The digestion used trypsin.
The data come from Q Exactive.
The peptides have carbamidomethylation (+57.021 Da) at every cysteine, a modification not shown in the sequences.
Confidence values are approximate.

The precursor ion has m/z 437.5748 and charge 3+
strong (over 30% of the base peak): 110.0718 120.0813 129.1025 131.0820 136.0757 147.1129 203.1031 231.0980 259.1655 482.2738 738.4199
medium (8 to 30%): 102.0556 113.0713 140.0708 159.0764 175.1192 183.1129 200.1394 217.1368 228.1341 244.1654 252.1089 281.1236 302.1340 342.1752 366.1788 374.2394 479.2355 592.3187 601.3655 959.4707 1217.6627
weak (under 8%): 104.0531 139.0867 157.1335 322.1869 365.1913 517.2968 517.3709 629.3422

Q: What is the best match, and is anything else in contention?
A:
1) GTTEALHNINLK 99%

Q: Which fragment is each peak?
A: {"E immonium": 102.0556, "H immonium": 110.0718, "y1-H2O": 129.1025, "a2": 131.0820, "y1": 147.1129, "b2": 159.0764, "y4++": 244.1654, "internal-TEA": 302.1340, "internal-ALH": 322.1869, "internal-NIN": 342.1752, "internal-LHN": 365.1913, "y3": 374.2394, "internal-HNIN": 479.2355, "y9-H2O++": 517.2968, "y5": 601.3655, "y6": 738.4199}

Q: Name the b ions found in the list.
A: b2.

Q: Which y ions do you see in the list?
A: y1, y3, y4, y5 and y6.